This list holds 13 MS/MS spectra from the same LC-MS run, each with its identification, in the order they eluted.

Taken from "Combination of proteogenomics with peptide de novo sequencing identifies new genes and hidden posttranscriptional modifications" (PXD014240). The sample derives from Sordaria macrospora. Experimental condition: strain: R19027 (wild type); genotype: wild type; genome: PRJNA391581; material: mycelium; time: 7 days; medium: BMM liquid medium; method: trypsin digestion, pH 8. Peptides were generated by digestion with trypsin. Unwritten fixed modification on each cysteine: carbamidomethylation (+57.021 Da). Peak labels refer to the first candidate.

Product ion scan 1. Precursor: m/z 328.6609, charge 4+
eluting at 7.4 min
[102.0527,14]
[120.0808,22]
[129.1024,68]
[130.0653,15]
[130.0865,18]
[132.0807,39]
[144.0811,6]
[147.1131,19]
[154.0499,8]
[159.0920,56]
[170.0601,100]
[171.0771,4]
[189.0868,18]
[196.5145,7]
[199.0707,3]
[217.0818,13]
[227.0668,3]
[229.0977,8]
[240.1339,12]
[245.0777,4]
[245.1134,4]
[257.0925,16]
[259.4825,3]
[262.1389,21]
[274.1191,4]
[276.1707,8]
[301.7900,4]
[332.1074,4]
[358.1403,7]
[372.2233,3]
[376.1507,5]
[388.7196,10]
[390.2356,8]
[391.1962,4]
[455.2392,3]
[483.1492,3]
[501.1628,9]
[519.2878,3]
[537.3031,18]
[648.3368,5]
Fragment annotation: y1 +K at 147.1131, y2 +D at 262.1389, y3 +K at 390.2356, y4 +F at 537.3031, y7^2+ +DEK at 455.2392, b2 +WS at 274.1191, y1-H2O at 129.1024, y1-NH3 at 130.0865, y2-NH3 at 245.1134, y3-H2O at 372.2233, y6-H2O^2+ at 388.7196, SED internal at 332.1074, FKD internal at 391.1962, Imm-F at 120.0808, Imm-W at 159.0920
First choice: WSEDEKFKDK, 99%
Chemical formula: C59H86N14O20; Precursor error: +0.2 ppm; Share of listed intensity explained: 45%; Protein: Thioredoxin domain-containing protein (SMACR_04684, A0A8S8ZNI7)

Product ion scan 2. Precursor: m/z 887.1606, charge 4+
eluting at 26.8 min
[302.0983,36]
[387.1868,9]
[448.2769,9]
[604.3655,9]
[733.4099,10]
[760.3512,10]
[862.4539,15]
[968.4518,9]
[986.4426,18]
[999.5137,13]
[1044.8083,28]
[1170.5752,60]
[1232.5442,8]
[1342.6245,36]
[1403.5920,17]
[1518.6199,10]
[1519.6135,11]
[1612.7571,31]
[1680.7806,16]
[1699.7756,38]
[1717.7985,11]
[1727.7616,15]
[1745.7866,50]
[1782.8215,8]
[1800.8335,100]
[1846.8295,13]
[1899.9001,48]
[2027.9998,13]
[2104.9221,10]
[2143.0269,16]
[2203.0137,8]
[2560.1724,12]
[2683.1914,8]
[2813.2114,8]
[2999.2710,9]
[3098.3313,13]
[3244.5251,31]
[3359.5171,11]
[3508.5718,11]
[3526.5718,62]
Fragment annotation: y4 at 448.2769, y6 +GV at 604.3655, y7 +E at 733.4099, y8 +E at 862.4539, y9 +H at 999.5137, y12 +GGG at 1170.5752, y14 +GD at 1342.6245, y18 at 1612.7571, y19 +S at 1699.7756, y20 +T at 1800.8335, y21 +V at 1899.9001, y22 +K at 2027.9998, y23 +D at 2143.0269, y28 at 2560.1724, y35 at 3244.5251, b3 +GED at 302.0983, b10 at 986.4426, b15 at 1403.5920, b16 +D at 1518.6199, b18 +KV at 1745.7866, b19 +T at 1846.8295, b23 at 2104.9221, b31 at 2813.2114, b33 +EG at 2999.2710, b34 +V at 3098.3313, y20-H2O at 1782.8215, b18-H2O at 1727.7616, a18 at 1717.7985, EGVT internal at 387.1868, b16 isotope at 1519.6135
First choice: GEDLGGDDKVTSGGDDKVTSGGGVGDGGGHEEGVTTVK, 90%
Chemical formula: C142H229N43O63; Precursor error: +2.7 ppm; Share of listed intensity explained: 80%; Protein: Uncharacterized protein (SMACR_00612, A0A8S8ZL82)

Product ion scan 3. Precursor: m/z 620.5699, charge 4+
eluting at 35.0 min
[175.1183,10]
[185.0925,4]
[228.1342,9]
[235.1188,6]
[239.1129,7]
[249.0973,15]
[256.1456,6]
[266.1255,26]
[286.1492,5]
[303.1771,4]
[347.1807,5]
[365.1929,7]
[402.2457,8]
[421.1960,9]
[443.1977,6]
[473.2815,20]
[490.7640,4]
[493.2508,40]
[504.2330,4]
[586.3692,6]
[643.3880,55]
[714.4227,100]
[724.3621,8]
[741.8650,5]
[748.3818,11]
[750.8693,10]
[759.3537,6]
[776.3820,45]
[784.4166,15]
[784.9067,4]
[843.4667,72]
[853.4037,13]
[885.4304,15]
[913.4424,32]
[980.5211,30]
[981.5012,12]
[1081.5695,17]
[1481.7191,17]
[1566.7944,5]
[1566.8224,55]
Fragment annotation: y1 +R at 175.1183, y2 +Q at 303.1771, y3 +V at 402.2457, y4 +A at 473.2815, y5 +L at 586.3692, y6 +G at 643.3880, y7 +A at 714.4227, y8 +E at 843.4667, y9 +H at 980.5211, y9^2+ at 490.7640, y10 +T at 1081.5695, y15 at 1566.8224, b2 +HQ at 266.1255, b3 +V at 365.1929, b4 +Q at 493.2508, b6 +PW at 776.3820, b7 +H at 913.4424, y2-NH3 at 286.1492, b2-NH3 at 249.0973, b3-H2O at 347.1807, b6-NH3 at 759.3537, b13-H2O at 1481.7191, b13-NH3^2+ at 741.8650, PS internal at 185.0925, QV internal at 228.1342, HP internal at 235.1188, TH internal at 239.1129, PWH internal at 421.1960
First choice: HQVQPWHPSSTLTHEAGLAVQR, 99%
Chemical formula: C109H167N35O32; Precursor error: -0.5 ppm; Share of listed intensity explained: 85%; Protein: Thioredoxin-like fold domain-containing protein (SMACR_05813, A0A8S8ZGF2)

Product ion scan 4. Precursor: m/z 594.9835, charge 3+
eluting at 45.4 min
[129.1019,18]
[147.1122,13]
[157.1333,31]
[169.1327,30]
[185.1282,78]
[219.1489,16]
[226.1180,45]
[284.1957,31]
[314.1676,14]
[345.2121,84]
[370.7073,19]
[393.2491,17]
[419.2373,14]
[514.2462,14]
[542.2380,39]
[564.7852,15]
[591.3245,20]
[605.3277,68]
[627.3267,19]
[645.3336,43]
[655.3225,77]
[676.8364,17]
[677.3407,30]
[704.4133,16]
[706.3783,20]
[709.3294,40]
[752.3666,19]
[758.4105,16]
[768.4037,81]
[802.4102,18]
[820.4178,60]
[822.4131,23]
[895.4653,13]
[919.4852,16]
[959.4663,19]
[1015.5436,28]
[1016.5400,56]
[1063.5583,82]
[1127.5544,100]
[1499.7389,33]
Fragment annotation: y7 at 709.3294, y8 +L at 822.4131, y9 +H at 959.4663, y11 +PA at 1127.5544, y13^2+ +PQ at 676.8364, y14 +F at 1499.7389, b2 +LA at 185.1282, b3 +V at 284.1957, y7-CH4SO at 645.3336, y8-CH4SO at 758.4105, y9-CH4SO at 895.4653, y11-CH4SO at 1063.5583, a2 at 157.1333, PAHL internal at 419.2373
First choice: LAVFPQPAHLGAGTTM[Oxidation]R, 90%
Chemical formula: C79H127N23O22S; Precursor error: +2.2 ppm; Share of listed intensity explained: 39%; Protein: Uncharacterized protein (SMACR_08540, A0A8S8ZXQ4)
Another precursor seems to contribute: IGSM[Oxidation]HLLPVNTPYPTK (3+), giving y1 at 147.1122, y3 at 345.2121, b5 at 542.2380, y5 at 605.3277, b6 at 655.3225, y6 at 706.3783, b7 at 768.4037, y7 at 820.4178, y8 at 919.4852, y9 at 1016.5400

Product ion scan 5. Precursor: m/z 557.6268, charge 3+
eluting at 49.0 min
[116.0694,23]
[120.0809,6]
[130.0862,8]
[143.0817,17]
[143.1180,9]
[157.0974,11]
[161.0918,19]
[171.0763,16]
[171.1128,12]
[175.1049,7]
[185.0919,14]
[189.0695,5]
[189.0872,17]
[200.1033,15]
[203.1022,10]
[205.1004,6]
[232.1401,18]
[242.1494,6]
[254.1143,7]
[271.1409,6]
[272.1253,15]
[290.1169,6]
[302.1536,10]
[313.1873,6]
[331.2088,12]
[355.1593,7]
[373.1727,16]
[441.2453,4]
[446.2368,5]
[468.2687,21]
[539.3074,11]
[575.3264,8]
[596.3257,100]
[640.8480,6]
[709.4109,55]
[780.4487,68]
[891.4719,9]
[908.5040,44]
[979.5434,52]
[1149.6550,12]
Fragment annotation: y2 +GR at 232.1401, y3 +V at 331.2088, y4 +H at 468.2687, y5 +A at 539.3074, y6 +G at 596.3257, y7 +L at 709.4109, y8 +A at 780.4487, y9 +Q at 908.5040, y10 +A at 979.5434, y12 +GL at 1149.6550, y12^2+ at 575.3264, y13^2+ +M at 640.8480, b2 +ST at 189.0872, y9-NH3 at 891.4719, b2-H2O at 171.0763, b3-H2O at 272.1253, b4-H2O at 373.1727, a2 at 161.0918, GL-CO internal at 143.1180, VG internal at 157.0974, GL internal at 171.1128, TT-H2O internal at 185.0919, MG internal at 189.0695, AQ internal at 200.1033, TT internal at 203.1022, GLA internal at 242.1494, AQA internal at 271.1409, TMG internal at 290.1169, MGL internal at 302.1536, LAQ internal at 313.1873
First choice: STTTMGLAQALGAHVGR, 99%
Chemical formula: C69H119N23O23S; Precursor error: +0.9 ppm; Share of listed intensity explained: 87%; Protein: C-1-tetrahydrofolate synthase, cytoplasmic (SMACR_06300, A0A8S9A023)

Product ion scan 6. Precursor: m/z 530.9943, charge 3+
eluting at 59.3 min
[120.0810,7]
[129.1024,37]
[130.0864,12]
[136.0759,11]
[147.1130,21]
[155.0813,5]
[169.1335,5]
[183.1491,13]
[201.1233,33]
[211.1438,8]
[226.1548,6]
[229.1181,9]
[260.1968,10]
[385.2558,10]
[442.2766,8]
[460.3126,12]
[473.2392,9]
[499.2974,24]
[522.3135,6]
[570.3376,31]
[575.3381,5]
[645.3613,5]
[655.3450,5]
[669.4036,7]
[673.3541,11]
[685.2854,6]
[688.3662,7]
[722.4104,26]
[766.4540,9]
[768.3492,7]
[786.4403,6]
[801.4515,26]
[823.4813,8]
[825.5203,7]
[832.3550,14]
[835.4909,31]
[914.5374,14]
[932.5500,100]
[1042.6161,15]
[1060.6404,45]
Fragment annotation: y4 at 442.2766, y5 +G at 499.2974, y6 +A at 570.3376, y7 +V at 669.4036, y8 +P at 766.4540, y9 +G at 823.4813, b9 at 825.5203
First choice: GKGVTVLLGPVAGPLGR, 90%
Chemical formula: C72H127N21O19; Precursor error: -0.4 ppm; Share of listed intensity explained: 15%; Protein: Beta-glucosidase cel3A (SMACR_04515, A0A8S8ZR20)

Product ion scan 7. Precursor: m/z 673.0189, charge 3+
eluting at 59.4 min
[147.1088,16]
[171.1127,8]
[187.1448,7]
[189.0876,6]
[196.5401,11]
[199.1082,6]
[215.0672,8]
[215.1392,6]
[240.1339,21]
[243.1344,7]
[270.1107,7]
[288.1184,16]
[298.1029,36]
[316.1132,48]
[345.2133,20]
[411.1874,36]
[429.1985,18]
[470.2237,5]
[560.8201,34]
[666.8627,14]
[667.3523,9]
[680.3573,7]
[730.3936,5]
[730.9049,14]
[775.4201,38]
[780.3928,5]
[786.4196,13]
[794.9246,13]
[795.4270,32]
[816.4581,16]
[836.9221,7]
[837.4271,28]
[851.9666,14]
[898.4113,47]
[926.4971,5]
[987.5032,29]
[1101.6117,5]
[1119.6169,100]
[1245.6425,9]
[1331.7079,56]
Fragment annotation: y3 +PTK at 345.2133, y7 at 816.4581, y9 +FR at 1119.6169, y11 +PD at 1331.7079, y12^2+ +K at 730.3936, y13^2+ +E at 794.9246, b2 +[Acetyl]-GD at 215.0672, b3 +T at 316.1132, b4 +I at 429.1985, b8 at 898.4113, b14^2+ at 836.9221, y9-H2O at 1101.6117, y13-NH3^2+ at 786.4196, b3-H2O at 298.1029, b4-H2O at 411.1874, a3 at 288.1184, PT-CO internal at 171.1127, TI-CO internal at 187.1448, PT internal at 199.1082, TI internal at 215.1392, IE internal at 243.1344, EKPD internal at 470.2237
First choice: [Acetyl]-GDTIEKPDFRPIFNPTK, 99%
Chemical formula: C92H141N23O28; Precursor error: +1.6 ppm; Share of listed intensity explained: 62%; Protein: Monooxygenase (SMACR_03368, A0A8S8ZXA0)

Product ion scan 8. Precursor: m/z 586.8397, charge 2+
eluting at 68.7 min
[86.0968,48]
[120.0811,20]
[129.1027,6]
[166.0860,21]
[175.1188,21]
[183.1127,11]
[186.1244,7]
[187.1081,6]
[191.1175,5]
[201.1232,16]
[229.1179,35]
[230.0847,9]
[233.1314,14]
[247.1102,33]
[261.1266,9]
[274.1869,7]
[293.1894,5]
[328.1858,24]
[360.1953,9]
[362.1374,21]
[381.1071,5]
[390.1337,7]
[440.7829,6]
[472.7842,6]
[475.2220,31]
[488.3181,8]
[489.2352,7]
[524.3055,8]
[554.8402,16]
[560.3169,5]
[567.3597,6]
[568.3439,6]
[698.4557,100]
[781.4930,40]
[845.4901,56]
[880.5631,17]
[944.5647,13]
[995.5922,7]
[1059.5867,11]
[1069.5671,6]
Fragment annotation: y1 +R at 175.1188, y2 +V at 274.1869, y4 +TL at 488.3181, y5^2+ +P at 293.1894, y6 +L at 698.4557, y7 +M[Oxidation] at 845.4901, y8 +V at 944.5647, y8^2+ at 472.7842, y9 +D at 1059.5867, b2 +LD at 229.1179, b3 +V at 328.1858, b4 +M[Oxidation] at 475.2220, y5-H2O at 567.3597, y5-NH3 at 568.3439, y7-CH4SO at 781.4930, y8-CH4SO at 880.5631, y8-CH4SO^2+ at 440.7829, y9-CH4SO at 995.5922, b5-CH4SO at 524.3055, a2 at 201.1232, precursor-CH4SO^2+ at 554.8402, M[Oxidation]L-CO internal at 233.1314, VM[Oxidation] internal at 247.1102, M[Oxidation]L internal at 261.1266, VM[Oxidation]L internal at 360.1953, DVM[Oxidation] internal at 362.1374, Imm-L/I at 86.0968
First choice: LDVM[Oxidation]LPTLVR, 99%
Chemical formula: C52H93N13O15S; Precursor error: +1.2 ppm; Share of listed intensity explained: 83%; Protein: Rhodanese domain-containing protein (SMACR_00776, A0A8S9A3G7)

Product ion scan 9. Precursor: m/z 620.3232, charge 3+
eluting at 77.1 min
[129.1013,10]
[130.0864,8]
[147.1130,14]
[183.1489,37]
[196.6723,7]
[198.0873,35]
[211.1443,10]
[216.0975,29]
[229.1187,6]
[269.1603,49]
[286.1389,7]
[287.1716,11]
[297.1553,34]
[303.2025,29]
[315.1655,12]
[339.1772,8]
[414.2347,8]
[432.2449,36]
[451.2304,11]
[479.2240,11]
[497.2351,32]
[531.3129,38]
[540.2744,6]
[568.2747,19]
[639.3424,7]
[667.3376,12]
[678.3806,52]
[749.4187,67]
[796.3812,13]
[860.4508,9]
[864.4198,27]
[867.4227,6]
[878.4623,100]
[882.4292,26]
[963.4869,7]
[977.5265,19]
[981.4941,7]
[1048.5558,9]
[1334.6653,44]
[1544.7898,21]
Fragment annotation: y1 +K at 147.1130, y3 +GV at 303.2025, y4 +E at 432.2449, y5 +V at 531.3129, y6 +F at 678.3806, y7 +A at 749.4187, y8 +E at 878.4623, y9 +V at 977.5265, y10 +A at 1048.5558, y14 at 1334.6653, y16 +PL at 1544.7898, b3 +GGT at 216.0975, b4 +V at 315.1655, b8 at 639.3424, b11 +GDA at 882.4292, b12 +V at 981.4941, y1-H2O at 129.1013, y1-NH3 at 130.0864, y4-H2O at 414.2347, y8-H2O at 860.4508, b3-H2O at 198.0873, b4-H2O at 297.1553, b11-H2O at 864.4198, b12-H2O at 963.4869, a4 at 287.1716, PL-CO internal at 183.1489, PL internal at 211.1443, VE internal at 229.1187, DAV internal at 286.1389, PLGGGD internal at 497.2351
First choice: GGTVPLGGGDAVEAFVEGVK, 99%
Chemical formula: C82H131N21O28; Precursor error: +0.3 ppm; Share of listed intensity explained: 84%; Protein: Pru domain-containing protein (SMACR_05728, A0A8S8ZEJ6)

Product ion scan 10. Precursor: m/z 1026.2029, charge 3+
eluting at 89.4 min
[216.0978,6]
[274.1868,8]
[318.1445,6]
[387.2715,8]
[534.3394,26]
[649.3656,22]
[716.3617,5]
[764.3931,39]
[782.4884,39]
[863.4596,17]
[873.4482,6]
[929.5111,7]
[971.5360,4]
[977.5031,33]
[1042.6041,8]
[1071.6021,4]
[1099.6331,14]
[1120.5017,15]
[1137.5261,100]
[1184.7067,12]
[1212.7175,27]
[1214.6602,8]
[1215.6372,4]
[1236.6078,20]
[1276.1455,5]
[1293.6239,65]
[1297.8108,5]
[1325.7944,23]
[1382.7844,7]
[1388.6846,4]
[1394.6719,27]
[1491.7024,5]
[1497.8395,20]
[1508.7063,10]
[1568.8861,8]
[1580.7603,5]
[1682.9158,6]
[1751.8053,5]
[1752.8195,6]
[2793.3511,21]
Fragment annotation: y2 +VR at 274.1868, y3 +L at 387.2715, y4 +F at 534.3394, y5 +D at 649.3656, y6 +D at 764.3931, y7 +V at 863.4596, y8 +N at 977.5031, y9 +C at 1137.5261, y10 +V at 1236.6078, y11 +G at 1293.6239, y12 +T at 1394.6719, y13 +N at 1508.7063, y16 +GDA at 1751.8053, b8 at 782.4884, b11 +PGY at 1099.6331, b12 +I at 1212.7175, b13 +L at 1325.7944, b15 +GD at 1497.8395, b16 +A at 1568.8861, b17 +N at 1682.9158, y9-NH3 at 1120.5017, y26-NH3^2+ at 1388.6846, a12 at 1184.7067, NT internal at 216.0978, PGY internal at 318.1445, y16 isotope at 1752.8195
First choice: GLLGSVVRPGYILGDANTGVCNVDDFLVR, 99%
Chemical formula: C135H218N38O42S; Precursor error: +1.9 ppm; Share of listed intensity explained: 86%; Protein: Alpha-aminoadipate reductase (SMACR_01210, A0A8S8ZNX2)

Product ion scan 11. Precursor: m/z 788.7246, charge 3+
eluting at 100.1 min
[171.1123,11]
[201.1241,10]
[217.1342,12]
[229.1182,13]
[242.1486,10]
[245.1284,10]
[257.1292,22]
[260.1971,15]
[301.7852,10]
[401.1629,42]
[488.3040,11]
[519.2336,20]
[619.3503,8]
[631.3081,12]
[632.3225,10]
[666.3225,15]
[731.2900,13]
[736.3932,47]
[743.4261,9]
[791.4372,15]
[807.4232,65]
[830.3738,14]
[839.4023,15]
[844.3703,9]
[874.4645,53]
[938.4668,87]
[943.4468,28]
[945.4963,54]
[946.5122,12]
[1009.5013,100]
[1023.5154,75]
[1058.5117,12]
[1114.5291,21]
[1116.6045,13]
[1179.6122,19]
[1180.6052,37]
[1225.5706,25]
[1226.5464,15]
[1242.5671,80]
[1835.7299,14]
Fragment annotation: y2 +IK at 260.1971, y4 +DI at 488.3040, y6 +TM[Oxidation] at 736.3932, y7 +A at 807.4232, y8 +M at 938.4668, y9 +A at 1009.5013, y11 +GL at 1179.6122, b2 +LD at 229.1182, b4 +GD at 401.1629, b7 +IGC at 731.2900, b8 +L at 844.3703, b9 +V at 943.4468, b11 +NG at 1114.5291, b13 +AG at 1242.5671, y7-CH4SO at 743.4261, y8-CH4SO at 874.4645, y9-CH4SO at 945.4963, b13-NH3 at 1225.5706, a2 at 201.1241, IG internal at 171.1123, AGL internal at 242.1486
First choice: LDGDIGCLVNGAGLAMATM[Oxidation]DIIK, 98%
Chemical formula: C99H170N26O34S3; Precursor error: -0.6 ppm; Share of listed intensity explained: 68%; Protein: Succinate--CoA ligase [ADP-forming] subunit beta, mitochondrial (SMACR_00014, A0A8S8ZFW9)

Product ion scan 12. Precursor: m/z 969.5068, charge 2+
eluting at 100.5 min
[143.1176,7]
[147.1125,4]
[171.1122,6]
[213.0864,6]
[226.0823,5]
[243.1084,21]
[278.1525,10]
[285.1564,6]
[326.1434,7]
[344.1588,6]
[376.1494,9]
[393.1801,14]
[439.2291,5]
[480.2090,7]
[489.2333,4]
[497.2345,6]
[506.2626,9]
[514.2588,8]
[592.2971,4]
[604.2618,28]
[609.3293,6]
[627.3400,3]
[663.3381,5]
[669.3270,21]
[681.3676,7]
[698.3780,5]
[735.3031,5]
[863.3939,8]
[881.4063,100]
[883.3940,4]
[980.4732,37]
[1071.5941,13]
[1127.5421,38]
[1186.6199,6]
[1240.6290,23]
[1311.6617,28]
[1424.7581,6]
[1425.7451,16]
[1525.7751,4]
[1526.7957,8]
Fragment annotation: y1 +K at 147.1125, y2 +M at 278.1525, y3 +D at 393.1801, y4 +L at 506.2626, y5 +Y at 669.3270, y7 +PD at 881.4063, y8 +V at 980.4732, y9 +F at 1127.5421, y10 +L at 1240.6290, y11 +A at 1311.6617, y12 +L at 1424.7581, b2 +GI at 171.1122, b3 +N at 285.1564, b5 +QT at 514.2588, b6 +L at 627.3400, b7 +A at 698.3780, y3-NH3 at 376.1494, y4-NH3 at 489.2333, y7-H2O at 863.3939, b5-NH3 at 497.2345, b6-H2O at 609.3293, a2 at 143.1176, PD internal at 213.0864, NQ internal at 243.1084, PDYLD internal at 604.2618, PDYLDM internal at 735.3031
First choice: GINQTLALFVPDYLDMK, 99%
Chemical formula: C89H140N20O26S; Precursor error: +1.1 ppm; Share of listed intensity explained: 81%; Protein: Mitochondrial acidic protein MAM33 (SMACR_06428, A0A8S8ZDT6)

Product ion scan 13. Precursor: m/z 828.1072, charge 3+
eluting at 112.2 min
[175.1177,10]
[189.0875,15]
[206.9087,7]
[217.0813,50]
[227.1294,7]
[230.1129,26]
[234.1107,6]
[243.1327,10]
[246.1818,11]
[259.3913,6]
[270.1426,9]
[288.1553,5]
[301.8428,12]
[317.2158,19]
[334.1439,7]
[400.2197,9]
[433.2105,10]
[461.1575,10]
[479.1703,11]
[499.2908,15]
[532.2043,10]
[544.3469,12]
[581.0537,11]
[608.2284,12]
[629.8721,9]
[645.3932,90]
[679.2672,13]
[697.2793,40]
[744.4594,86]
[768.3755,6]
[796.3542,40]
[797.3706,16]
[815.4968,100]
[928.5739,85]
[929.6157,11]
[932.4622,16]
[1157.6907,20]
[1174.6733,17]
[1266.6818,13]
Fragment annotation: y2 +VK at 246.1818, y3 +A at 317.2158, y5 +QV at 544.3469, y6 +T at 645.3932, y7 +V at 744.4594, y8 +A at 815.4968, y9 +L at 928.5739, y11 +TQ at 1157.6907, b2 +SE at 217.0813, b4 +FD at 479.1703, b6 +FA at 697.2793, b7 +V at 796.3542, b4-H2O at 461.1575, b5-H2O at 608.2284, b6-H2O at 679.2672, a2 at 189.0875, TQ internal at 230.1129, LE internal at 243.1327, VST-H2O internal at 270.1426, VST internal at 288.1553, AVTQ internal at 400.2197, DFAV internal at 433.2105
First choice: SEFDFAVSTVLETQLAVTQVAVK, 99%
Chemical formula: C112H180N26O37; Precursor error: -0.2 ppm; Share of listed intensity explained: 79%; Protein: Fucose-specific lectin (SMACR_08704, A0A8S8ZP26)